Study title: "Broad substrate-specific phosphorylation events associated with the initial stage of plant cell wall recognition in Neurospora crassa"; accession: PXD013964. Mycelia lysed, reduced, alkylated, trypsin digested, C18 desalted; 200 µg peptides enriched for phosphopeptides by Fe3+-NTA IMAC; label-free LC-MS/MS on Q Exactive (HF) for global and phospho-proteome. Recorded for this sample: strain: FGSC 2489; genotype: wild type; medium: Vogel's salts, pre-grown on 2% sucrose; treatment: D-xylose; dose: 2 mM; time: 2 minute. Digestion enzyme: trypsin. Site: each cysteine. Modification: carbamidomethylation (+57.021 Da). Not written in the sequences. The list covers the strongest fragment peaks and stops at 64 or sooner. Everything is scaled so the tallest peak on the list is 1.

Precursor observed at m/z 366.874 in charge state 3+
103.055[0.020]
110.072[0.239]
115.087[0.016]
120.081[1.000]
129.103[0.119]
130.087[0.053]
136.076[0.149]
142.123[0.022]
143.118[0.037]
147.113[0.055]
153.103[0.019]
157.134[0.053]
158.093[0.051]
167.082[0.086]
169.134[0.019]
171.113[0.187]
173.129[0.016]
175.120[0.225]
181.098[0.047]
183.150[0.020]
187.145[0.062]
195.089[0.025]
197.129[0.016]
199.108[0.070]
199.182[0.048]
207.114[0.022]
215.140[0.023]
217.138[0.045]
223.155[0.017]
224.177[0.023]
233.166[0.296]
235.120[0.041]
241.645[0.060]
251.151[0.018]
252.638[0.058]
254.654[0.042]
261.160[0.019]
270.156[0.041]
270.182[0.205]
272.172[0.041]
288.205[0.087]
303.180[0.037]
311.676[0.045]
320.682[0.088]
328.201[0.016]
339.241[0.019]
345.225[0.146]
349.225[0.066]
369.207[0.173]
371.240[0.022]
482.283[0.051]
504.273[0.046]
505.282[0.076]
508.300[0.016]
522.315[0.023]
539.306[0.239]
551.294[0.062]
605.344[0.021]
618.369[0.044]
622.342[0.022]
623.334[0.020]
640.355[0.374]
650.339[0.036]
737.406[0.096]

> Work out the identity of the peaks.
y1 (175.120), y2 (288.205), y3 (345.225), y4 (482.283), y4 2+ (241.645), y5 (539.306), y5 2+ (270.156), y6 (640.355), y6 2+ (320.682), y7 (737.406), y7 2+ (369.207), b2 (261.160), y1-NH3 (158.093), y3-NH3 (328.201), y6-H2O (622.342), y6-NH3 (623.334), y6-H2O 2+ (311.676), a2 (233.166), int GL-CO (143.118), int GL (171.113), int TP-H2O (181.098), int IT-CO (187.145), int GH (195.089), int IT-H2O (197.129), int TP (199.108), int IT (215.140), imm(H) (110.072), imm(F) (120.081)

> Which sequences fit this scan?
FITPTGHGLR
Confidence in the match: 0.99

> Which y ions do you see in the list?
y1, y2, y3, y4, y5, y6 and y7.

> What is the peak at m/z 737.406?
The ion y7 accounts for m/z 737.406: the last 7 residues (PTGHGLR), charge 1+.

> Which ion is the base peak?
The ion imm(F) accounts for m/z 120.081: the immonium ion of phenylalanine.

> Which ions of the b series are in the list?
b2.